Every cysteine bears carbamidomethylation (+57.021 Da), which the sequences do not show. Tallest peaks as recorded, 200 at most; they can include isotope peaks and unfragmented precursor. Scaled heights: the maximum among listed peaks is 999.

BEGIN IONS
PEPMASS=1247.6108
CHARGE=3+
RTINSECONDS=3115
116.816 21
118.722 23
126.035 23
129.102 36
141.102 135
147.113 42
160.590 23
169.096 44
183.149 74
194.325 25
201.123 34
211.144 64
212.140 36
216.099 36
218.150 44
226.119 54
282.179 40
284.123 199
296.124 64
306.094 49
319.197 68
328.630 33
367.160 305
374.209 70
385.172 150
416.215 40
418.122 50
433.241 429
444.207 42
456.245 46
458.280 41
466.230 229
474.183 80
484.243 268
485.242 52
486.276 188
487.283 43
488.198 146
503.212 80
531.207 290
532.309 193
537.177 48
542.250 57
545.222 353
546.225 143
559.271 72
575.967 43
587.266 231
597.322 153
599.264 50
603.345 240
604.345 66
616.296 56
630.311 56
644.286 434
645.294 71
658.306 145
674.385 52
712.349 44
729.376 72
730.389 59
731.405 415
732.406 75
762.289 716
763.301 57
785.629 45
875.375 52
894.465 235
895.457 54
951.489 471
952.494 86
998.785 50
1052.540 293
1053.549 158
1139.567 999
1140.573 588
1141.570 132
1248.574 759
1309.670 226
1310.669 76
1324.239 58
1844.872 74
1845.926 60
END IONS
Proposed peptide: [Acetyl]-DESSVAKIDDAAPPEKVCLIGCGFSTGYGAAVKTGK
Reliability: possible
Not ruled out: QLKVEMSEQQHTFYCQELGTLLM[Oxidation]CLIHIFK - unlikely; DESSVAKIDDAAPPEKVCLIGCGFSTGYGAAVKTGK[Acetyl] - unlikely
Observed mass: 3739.811 Da
Fragment ions for the first candidate: y1 (147.113), b11^2 (587.266), y1-H2O (129.102)

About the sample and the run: The sample was obtained from Homo sapiens. Spectra were acquired by HCD fragmentation.